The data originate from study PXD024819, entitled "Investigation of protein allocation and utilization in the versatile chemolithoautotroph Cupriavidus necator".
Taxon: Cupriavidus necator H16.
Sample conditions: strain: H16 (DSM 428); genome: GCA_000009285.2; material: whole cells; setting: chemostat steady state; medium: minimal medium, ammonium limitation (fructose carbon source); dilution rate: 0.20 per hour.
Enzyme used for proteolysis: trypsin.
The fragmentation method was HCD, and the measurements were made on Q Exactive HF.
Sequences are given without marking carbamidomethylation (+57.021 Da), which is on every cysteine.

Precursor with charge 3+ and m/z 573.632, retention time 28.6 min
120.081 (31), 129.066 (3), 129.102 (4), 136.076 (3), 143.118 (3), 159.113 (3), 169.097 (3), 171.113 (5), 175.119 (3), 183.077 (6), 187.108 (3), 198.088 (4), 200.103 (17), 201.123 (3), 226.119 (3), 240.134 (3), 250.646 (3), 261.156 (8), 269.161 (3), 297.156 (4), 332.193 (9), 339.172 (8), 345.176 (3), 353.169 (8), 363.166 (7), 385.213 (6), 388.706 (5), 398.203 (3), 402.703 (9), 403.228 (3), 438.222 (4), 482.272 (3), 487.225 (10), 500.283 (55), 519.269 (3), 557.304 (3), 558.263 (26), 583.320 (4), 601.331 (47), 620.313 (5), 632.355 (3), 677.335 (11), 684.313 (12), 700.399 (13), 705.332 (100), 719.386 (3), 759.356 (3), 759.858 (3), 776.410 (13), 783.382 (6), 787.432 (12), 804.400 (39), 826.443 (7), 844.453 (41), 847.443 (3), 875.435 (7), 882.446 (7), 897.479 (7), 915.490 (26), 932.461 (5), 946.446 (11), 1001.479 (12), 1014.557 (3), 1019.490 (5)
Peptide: SRGADAFVAGSVTPAAGGK
Estimated probability: 99%
PTMs: none | Intensity explained: 84% | Backbone bonds with an ion: 12 of 18 | Species: Cupriavidus necator | Measured neutral mass: 1717.874 Da
Explained peaks: 120.08 [imm(F)], 129.07 [int GA], 129.10 [y(1)-H2O], 143.12 [int VA-CO], 169.10 [int PA], 171.11 [int VA], 187.11 [y(2)-NH3], 200.10 [int AAG], 201.12 [int VT], 240.13 [int PAA], 250.65 [y(6)²⁺], 261.16 [y(3)], 297.16 [int PAAG], 332.19 [y(4)], 345.18 [int GSVT], 353.17 [b(7)²⁺], 385.21 [y(9)-H2O²⁺], 402.70 [b(8)²⁺], 403.23 [y(5)], 438.22 [b(9)²⁺], 487.23 [b(5)], 500.28 [y(6)], 558.26 [b(6)], 583.32 [y(7)-H2O], 601.33 [y(7)], 677.34 [a(7)], 700.40 [y(8)], 705.33 [b(7)], 776.41 [a(8)], 787.43 [y(9)], 804.40 [b(8)], 826.44 [y(10)-H2O], 844.45 [y(10)], 847.44 [a(9)], 875.44 [b(9)], 897.48 [y(11)-H2O], 915.49 [y(11)], 932.46 [b(10)], 1001.48 [b(11)-H2O], 1014.56 [y(12)], 1019.49 [b(11)]